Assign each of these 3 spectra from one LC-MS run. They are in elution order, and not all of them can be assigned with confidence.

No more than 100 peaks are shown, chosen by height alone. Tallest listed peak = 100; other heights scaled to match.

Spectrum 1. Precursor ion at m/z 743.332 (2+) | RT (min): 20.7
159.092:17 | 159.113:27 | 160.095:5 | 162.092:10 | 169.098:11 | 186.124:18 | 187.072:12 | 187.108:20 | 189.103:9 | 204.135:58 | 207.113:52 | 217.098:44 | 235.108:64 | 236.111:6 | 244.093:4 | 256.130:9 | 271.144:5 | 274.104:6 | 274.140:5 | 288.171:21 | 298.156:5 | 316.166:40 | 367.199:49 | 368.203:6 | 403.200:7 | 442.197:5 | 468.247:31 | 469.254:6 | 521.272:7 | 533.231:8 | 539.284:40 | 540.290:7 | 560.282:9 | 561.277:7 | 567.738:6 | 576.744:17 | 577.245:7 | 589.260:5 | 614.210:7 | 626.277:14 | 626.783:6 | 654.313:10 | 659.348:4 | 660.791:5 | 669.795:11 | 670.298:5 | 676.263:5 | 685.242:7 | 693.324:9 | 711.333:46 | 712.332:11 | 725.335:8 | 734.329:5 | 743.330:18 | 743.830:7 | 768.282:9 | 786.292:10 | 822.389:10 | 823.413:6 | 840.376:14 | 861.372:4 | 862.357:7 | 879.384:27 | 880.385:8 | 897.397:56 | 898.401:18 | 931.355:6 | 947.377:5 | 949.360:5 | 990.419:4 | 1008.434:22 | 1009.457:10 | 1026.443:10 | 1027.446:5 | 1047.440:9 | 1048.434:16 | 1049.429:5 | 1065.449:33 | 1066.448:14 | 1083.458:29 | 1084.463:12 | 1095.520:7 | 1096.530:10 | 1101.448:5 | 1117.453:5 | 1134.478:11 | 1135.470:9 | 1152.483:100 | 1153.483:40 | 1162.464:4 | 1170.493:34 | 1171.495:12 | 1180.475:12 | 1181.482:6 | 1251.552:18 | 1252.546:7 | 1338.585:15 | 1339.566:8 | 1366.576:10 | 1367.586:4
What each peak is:
204.135,y2 +GK
367.199,y3 +Y
468.247,y4 +T
539.284,y5 +A
654.313,y6 +D
711.333,y7 +G
840.376,y8 +E
897.397,y9 +G
1008.434,y10 +E(-18.01)
1065.449,y11 +G
533.231,y11²⁺
1152.483,y12 +S
576.744,y12²⁺
1251.552,y13 +V
626.277,y13²⁺
1338.585,y14 +S
669.795,y14²⁺
235.108,b2 +FS
589.260,b6
947.377,b10
186.124,y2-H2O
187.108,y2-NH3
521.272,y5-H2O
693.324,y7-H2O
879.384,y9-H2O
990.419,y10-H2O
1047.440,y11-H2O
1048.434,y11-NH3
1134.478,y12-H2O
567.738,y12-H2O²⁺
660.791,y14-H2O²⁺
217.098,b2-H2O
316.166,b3-H2O
403.200,b4-H2O
1101.448,b12-H2O
207.113,a2
734.329,precursor-H2O²⁺
743.330,precursor²⁺
187.072,internal GE
244.093,internal GEG
256.130,internal SVS-H2O
274.140,internal SVS
236.111,b2 13C
368.203,y3 13C
469.254,y4 13C
540.290,y5 13C
577.245,y12²⁺ 13C
626.783,y13²⁺ 13C
670.298,y14²⁺ 13C
712.332,y7 13C
743.830,precursor²⁺ 13C
880.385,y9-H2O 13C
898.401,y9 13C
1049.429,y11-NH3 13C
1066.448,y11 13C
1153.483,y12 13C
1252.546,y13 13C
Sequence: FSVSGE(-18.01)GEGDATYGK
Certainty: fairly confident
Mods: dehydration on E6

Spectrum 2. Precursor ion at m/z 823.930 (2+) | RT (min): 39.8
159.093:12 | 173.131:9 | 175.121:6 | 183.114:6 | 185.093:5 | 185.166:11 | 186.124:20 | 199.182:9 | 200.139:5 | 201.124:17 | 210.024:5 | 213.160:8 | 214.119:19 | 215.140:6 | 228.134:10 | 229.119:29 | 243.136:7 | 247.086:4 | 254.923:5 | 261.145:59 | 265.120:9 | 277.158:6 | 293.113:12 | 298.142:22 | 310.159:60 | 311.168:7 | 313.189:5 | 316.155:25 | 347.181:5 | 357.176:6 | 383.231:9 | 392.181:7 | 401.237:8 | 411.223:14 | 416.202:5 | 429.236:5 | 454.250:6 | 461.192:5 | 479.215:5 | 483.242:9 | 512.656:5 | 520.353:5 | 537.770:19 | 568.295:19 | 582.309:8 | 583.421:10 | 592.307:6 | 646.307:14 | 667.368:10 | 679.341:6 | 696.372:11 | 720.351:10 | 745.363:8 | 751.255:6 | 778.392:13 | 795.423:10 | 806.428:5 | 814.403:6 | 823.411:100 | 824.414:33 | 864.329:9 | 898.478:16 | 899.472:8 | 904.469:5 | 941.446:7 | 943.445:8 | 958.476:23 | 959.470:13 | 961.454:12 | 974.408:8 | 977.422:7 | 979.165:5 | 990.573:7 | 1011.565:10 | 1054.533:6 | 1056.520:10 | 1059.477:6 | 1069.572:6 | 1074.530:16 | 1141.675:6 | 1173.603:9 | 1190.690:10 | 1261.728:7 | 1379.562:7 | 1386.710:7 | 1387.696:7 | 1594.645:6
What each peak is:
261.145,y2 +LE
229.119,b2 +ID
316.155,b3 +S
429.236,b4 +I
720.351,b6 +YQ
1074.530,b7 +K(+226.08)
537.770,b7²⁺
1173.603,b8 +V
1386.710,b10 +NV
243.136,y2-H2O
298.142,b3-H2O
411.223,b4-H2O
1056.520,b7-H2O
201.124,a2
313.189,internal VNV
479.215,internal DSIY
568.295,internal K(+226.08)VN
582.309,internal QK(+226.08)V
646.307,internal YQK(+226.08)
Sequence: IDSIYQK(+226.08)VNVLE
Certainty: fairly confident
Mods: biotinylation on K7

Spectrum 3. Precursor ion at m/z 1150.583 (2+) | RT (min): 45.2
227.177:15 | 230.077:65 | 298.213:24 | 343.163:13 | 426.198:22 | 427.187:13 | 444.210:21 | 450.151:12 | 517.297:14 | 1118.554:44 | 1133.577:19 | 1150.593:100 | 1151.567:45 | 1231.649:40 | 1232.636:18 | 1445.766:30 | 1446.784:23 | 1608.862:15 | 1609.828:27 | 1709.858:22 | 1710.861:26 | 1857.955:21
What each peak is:
517.297,y4
1118.554,y9
1231.649,y10 +L
1445.766,y12 +TL
1608.862,y13 +Y
1709.858,y14 +T
230.077,b2 +NN(+0.98)
343.163,b3 +I
444.210,b4 +T
426.198,b4-H2O
427.187,b4-NH3
227.177,internal LL
1710.861,y14 13C
Sequence: NN(+0.98)ITFTYTLLNENMLQEIK
Certainty: leaning
Not ruled out: N(+0.98)NITFTYTLLNENMLQEIK, doubtful

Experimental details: The sample: organism: Plasmodium falciparum; strain: NF54; extract: streptavidin pull-down of biotinylated proteins; method: nanoLC-MS/MS Orbitrap Exploris 480 DDA positive mode. Peptides were produced with trypsin as the protease. The peptide ions were fragmented by HCD.